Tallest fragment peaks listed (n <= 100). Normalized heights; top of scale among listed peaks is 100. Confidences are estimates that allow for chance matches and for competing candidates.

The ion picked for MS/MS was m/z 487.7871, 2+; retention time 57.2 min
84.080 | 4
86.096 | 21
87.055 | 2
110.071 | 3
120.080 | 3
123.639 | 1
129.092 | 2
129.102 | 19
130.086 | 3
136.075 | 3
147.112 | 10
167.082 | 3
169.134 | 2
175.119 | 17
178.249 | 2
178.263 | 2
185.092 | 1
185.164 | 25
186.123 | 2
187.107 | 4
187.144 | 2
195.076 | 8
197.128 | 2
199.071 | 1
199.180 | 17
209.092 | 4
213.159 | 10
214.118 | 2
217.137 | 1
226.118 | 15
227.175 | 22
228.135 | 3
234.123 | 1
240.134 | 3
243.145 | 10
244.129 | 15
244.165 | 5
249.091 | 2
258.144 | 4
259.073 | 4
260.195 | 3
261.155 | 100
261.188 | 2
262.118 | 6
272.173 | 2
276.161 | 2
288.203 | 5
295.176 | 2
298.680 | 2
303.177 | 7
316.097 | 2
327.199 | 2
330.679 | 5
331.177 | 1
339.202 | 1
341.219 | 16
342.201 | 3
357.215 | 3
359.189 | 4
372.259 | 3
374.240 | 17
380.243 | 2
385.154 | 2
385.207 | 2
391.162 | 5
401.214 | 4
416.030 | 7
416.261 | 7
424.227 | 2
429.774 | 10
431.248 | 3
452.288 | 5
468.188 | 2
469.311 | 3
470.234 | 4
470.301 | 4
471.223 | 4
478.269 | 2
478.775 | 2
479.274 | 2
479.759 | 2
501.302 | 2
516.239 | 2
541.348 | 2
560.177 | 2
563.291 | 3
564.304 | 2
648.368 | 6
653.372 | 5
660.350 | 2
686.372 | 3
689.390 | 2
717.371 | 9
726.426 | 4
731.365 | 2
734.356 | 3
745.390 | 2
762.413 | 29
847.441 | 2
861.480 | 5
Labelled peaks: y6 at 762.41, a2 at 185.16, immonium L/I at 86.10, y1-H2O at 129.10, y1 at 147.11, b2 at 213.16, y5 at 648.37, y2 at 244.17, y7 at 861.48, NFE internal at 391.16, immonium K-NH3 at 84.08, y1-NH3 at 130.09, y3 at 372.26, immonium F at 120.08, y7++ at 431.25, y4 at 501.30, y6-NH3 at 745.39, immonium N at 87.06, precursor-NH3++ at 479.27, precursor-H2O++ at 478.78, b3 at 327.20
Putative peptide: IVNFEKPK - 99%
Elemental formula: C46H75N11O12; Theoretical neutral mass: 973.5597 Da; Precursor error: -0.0 ppm; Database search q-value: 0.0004; Precursor neutral mass: 973.560 Da

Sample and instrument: Recorded for this sample: organism: Saccharomyces cerevisiae. Proteins were proteolysed with trypsin. For these spectra the fragmentation method was HCD.